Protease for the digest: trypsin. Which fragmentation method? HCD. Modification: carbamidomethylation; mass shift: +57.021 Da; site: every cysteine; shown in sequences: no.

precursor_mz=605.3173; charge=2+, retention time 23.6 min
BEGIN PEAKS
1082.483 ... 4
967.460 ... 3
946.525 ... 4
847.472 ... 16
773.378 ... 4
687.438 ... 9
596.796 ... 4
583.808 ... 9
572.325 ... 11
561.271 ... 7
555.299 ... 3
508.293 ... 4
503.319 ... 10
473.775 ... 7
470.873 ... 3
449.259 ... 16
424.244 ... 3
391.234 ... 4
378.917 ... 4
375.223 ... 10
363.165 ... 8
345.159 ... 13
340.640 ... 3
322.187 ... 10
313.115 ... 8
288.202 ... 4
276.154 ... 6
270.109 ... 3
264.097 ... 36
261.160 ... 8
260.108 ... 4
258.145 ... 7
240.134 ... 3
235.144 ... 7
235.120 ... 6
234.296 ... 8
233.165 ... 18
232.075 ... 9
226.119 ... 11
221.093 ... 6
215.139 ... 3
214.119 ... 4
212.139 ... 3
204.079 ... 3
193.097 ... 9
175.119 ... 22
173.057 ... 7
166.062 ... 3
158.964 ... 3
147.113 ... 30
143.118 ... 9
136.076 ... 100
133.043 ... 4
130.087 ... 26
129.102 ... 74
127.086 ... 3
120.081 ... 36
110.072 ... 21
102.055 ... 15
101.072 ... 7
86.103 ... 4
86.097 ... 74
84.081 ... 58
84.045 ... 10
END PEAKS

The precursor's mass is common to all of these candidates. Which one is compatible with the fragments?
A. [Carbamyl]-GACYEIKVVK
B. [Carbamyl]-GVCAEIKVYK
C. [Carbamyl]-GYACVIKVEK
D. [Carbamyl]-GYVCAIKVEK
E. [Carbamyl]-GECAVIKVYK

Best fit: D
Totals of matched b and y ions: 2 for A, 2 for B, 8 for C, 12 for D and 2 for E.

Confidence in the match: almost certain
Peak labels:
147.113 y1
276.154 y2
375.223 y3
503.319 y4
687.438 y6
847.472 y7
424.244 y7++
946.525 y8
473.775 y8++
555.299 y9++
264.097 b2
363.165 b3
129.102 y1-H2O
130.087 y1-NH3
258.145 y2-H2O
345.159 b3-H2O
596.796 p-NH3++
204.079 int. CA-CO
232.075 int. CA
260.108 int. VC
84.045 imm. E-H2O
84.081 imm. K-NH3
86.097 imm. L/I
102.055 imm. E
133.043 imm. C(cam)
136.076 imm. Y